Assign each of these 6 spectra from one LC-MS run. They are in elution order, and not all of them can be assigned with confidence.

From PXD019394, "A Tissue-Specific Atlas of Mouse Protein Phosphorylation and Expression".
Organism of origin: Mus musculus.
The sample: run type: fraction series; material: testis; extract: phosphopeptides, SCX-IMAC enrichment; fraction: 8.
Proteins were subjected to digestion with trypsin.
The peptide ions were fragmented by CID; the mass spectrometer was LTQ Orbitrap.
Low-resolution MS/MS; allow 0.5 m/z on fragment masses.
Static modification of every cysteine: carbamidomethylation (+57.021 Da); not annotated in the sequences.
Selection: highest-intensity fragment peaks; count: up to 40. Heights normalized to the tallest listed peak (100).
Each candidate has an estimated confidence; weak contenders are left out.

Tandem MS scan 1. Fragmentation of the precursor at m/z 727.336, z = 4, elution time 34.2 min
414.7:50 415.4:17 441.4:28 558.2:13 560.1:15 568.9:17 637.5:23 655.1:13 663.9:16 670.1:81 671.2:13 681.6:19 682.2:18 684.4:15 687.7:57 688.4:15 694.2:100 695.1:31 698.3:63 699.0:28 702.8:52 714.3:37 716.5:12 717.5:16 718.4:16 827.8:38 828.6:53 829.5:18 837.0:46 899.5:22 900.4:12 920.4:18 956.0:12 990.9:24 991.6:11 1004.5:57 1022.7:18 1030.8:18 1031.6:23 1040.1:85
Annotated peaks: {"828.6": "y8+", "414.7": "y8++", "837.0": "y15++", "920.4": "y16++", "956.0": "y17++", "1004.5": "y18++", "670.1": "y18+++", "684.4": "b6+", "899.5": "b8+", "1040.1": "b18++", "568.9": "b11-H3PO4++", "990.9": "b18-H3PO4++", "702.8": "precursor-H3PO4++++", "829.5": "y8+ 13C", "900.4": "b8+ 13C"}
Peptide: TPEKLDNTPAS[Phospho]PPRS[Phospho]PTEPSDTPIAK (confidence 0.85) or another sequence or form (confidence 0.15)
Bond coverage: 6 of 25; Source protein: Transforming acidic coiled-coil-containing protein 2 (Tacc2, Q9JJG0); Protein positions: 500-525

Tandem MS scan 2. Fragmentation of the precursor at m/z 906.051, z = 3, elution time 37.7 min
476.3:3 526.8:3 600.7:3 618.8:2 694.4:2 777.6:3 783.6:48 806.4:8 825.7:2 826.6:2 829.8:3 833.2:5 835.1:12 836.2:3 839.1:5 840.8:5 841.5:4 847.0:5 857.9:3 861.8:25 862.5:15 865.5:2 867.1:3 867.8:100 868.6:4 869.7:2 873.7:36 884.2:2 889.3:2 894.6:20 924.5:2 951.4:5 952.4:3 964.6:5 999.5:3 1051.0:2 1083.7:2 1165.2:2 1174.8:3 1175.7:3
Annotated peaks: {"951.4": "y8+", "476.3": "y8++", "526.8": "y9++", "964.6": "y17++", "1174.8": "y20++", "806.4": "y21-H3PO4+++", "889.3": "b8-H3PO4+", "873.7": "precursor-H3PO4+++", "952.4": "y8+ 13C"}
Peptide: NSS[Phospho]PRS[Phospho]PTNSSEIFTPAHEENVR (confidence 0.50) or NS[Phospho]SPRS[Phospho]PTNSSEIFTPAHEENVR (confidence 0.15) or NS[Phospho]S[Phospho]PRSPTNSSEIFTPAHEENVR (confidence 0.10) or another sequence or form (confidence 0.25)

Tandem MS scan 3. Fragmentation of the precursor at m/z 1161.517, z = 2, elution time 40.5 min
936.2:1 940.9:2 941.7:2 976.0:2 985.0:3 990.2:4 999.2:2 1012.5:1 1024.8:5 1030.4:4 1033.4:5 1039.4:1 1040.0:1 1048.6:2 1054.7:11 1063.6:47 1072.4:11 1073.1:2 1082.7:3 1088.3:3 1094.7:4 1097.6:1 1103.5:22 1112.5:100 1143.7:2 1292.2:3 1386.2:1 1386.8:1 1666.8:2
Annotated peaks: {"1030.4": "y8+", "1082.7": "y17++", "1292.2": "b11+", "990.2": "y16-H2O++", "1033.4": "y17-H3PO4++", "1112.5": "precursor-H3PO4++"}
Peptide: SAS[Phospho]QSS[Phospho]LDKLDQELKEQQK (confidence 0.30) or SAS[Phospho]QS[Phospho]SLDKLDQELKEQQK (confidence 0.30) or SASQS[Phospho]S[Phospho]LDKLDQELKEQQK (confidence 0.15) or another sequence or form (confidence 0.25)

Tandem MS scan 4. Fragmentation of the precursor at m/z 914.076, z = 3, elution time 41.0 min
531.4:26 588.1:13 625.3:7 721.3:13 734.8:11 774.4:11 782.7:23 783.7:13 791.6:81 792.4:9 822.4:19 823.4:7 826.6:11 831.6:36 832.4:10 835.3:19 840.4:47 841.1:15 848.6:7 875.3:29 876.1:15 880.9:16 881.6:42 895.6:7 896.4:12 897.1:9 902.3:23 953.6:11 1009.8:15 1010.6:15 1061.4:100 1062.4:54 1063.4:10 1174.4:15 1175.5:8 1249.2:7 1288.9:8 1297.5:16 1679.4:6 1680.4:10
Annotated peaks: {"721.3": "y6+", "835.3": "y7+", "1174.4": "y10+", "897.1": "y16++", "876.1": "y24+++", "1679.4": "b17+", "953.6": "b19++", "1010.6": "b20++", "1297.5": "b25++", "625.3": "b7-H3PO4+", "734.8": "b16-H3PO4++", "791.6": "b17-H3PO4++", "531.4": "b11++ or y9++", "840.4": "b17++ or y15++", "1009.8": "b21-H3PO4++ or y19++", "1061.4": "b11+ or y9+", "881.6": "precursor-H3PO4+++", "1175.5": "y10+ 13C"}
Peptide: GGNNRGS[Phospho]PGALSSDSELPENPYSQVK (confidence 0.45) or GGNNRGSPGALS[Phospho]SDSELPENPYSQVK (confidence 0.20) or GGNNRGSPGALSS[Phospho]DSELPENPYSQVK (confidence 0.15) or GGNNRGSPGALSSDS[Phospho]ELPENPYSQVK (confidence 0.05)
Source protein: Cingulin (Cgn, P59242); Protein positions: 78-103

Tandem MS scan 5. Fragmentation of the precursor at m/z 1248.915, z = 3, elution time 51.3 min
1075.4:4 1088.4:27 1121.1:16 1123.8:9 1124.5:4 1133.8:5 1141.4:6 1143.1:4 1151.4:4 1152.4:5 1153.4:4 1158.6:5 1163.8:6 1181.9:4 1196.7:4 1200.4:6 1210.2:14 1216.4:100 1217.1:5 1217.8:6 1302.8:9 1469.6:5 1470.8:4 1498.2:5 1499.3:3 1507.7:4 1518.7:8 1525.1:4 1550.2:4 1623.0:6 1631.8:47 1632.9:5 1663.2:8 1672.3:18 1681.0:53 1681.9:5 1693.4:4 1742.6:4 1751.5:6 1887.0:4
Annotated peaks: {"1123.8": "y20++", "1302.8": "y23++", "1681.0": "y30++", "1121.1": "y30+++", "1887.0": "b17+", "1088.4": "y30-H3PO4+++ or y29+++", "1631.8": "y30-H3PO4++ or y29++", "1216.4": "precursor-H3PO4+++"}
Peptide: ASLLPVETSQDLEDKMEGSFGS[Phospho]PSKQESSENLPK (confidence 0.40) or ASLLPVETSQDLEDKMEGSFGSPSKQES[Phospho]SENLPK (confidence 0.15) or ASLLPVETSQDLEDKMEGSFGSPSKQESS[Phospho]ENLPK (confidence 0.15) or ASLLPVETSQDLEDKMEGSFGSPS[Phospho]KQESSENLPK (confidence 0.10) or another sequence or form (confidence 0.20)

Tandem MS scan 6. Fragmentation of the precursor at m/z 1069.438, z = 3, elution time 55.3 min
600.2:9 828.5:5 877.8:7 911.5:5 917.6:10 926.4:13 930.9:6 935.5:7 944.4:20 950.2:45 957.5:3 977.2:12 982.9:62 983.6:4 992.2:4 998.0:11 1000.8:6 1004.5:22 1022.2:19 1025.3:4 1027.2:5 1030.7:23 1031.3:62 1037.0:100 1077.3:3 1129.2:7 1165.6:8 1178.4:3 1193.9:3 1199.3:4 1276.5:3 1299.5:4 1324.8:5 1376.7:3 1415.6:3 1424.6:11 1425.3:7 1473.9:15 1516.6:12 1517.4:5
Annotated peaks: {"1199.3": "y9+", "600.2": "y9++", "926.4": "y15++", "1473.9": "y24++", "982.9": "y24+++", "1004.5": "b17++", "1516.6": "b25++", "944.4": "y7-NH3+", "917.6": "y15-H2O++", "957.5": "y16-H3PO4++", "1129.2": "y19-H3PO4++", "911.5": "a8+", "950.2": "y24-H3PO4+++ or y23+++", "977.2": "y24-H2O+++ or y24-NH3+++", "1424.6": "y24-H3PO4++ or a12+", "1037.0": "precursor-H3PO4+++"}
Peptide: FLPSLFFSQQCPGTS[Phospho]DDS[Phospho]ADERDRDR (confidence 0.70) or FLPSLFFSQQCPGT[Phospho]SDDS[Phospho]ADERDRDR (confidence 0.15) or another sequence or form (confidence 0.15)
Source protein: Paired amphipathic helix protein Sin3b (Sin3b, Q62141); Protein positions: 653-678